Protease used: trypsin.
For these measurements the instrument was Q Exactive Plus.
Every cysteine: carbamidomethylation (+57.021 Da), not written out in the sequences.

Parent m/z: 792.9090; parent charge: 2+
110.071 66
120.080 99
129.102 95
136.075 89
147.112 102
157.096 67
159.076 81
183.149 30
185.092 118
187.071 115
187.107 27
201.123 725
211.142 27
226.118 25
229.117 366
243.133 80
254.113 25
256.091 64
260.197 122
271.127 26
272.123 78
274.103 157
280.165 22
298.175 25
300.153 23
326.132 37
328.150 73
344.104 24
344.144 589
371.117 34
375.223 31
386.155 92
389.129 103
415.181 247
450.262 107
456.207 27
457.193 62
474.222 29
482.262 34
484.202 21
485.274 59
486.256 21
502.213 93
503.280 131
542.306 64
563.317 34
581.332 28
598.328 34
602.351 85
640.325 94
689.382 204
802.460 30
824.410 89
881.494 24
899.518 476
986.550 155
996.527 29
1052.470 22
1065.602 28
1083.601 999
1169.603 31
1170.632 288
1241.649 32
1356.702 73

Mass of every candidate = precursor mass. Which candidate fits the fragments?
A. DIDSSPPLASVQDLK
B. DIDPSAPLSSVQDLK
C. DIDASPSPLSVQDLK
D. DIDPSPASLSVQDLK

Option C.

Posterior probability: 0.99
Assigned peaks: 129.102 [y1-H2O+], 147.112 [y1+], 157.096 [internal-SP-CO], 159.076 [internal-AS], 183.149 [internal-PL-CO], 185.092 [internal-SP], 187.071 [internal-DA], 187.107 [internal-SV], 201.123 [a2+], 211.142 [internal-PL], 229.117 [b2+], 254.113 [internal-SPS-H2O], 256.091 [internal-DAS-H2O], 260.197 [y2+], 272.123 [internal-SPS], 274.103 [internal-DAS], 280.165 [internal-SPL-H2O], 298.175 [internal-SPL], 300.153 [internal-IDA], 326.132 [b3-H2O+], 344.144 [b3+], 375.223 [y3+], 415.181 [b4+], 450.262 [y8++], 474.222 [a5+], 482.262 [internal-PSPLS], 484.202 [b5-H2O+], 485.274 [y4-H2O+], 486.256 [y4-NH3+], 502.213 [b5+], 503.280 [y4+], 542.306 [y10++], 581.332 [internal-PSPLSV], 602.351 [y5+], 640.325 [internal-PLSVQD], 689.382 [y6+], 802.460 [y7+], 899.518 [y8+], 986.550 [y9+], 1083.601 [y10+], 1170.632 [y11+], 1356.702 [y13+]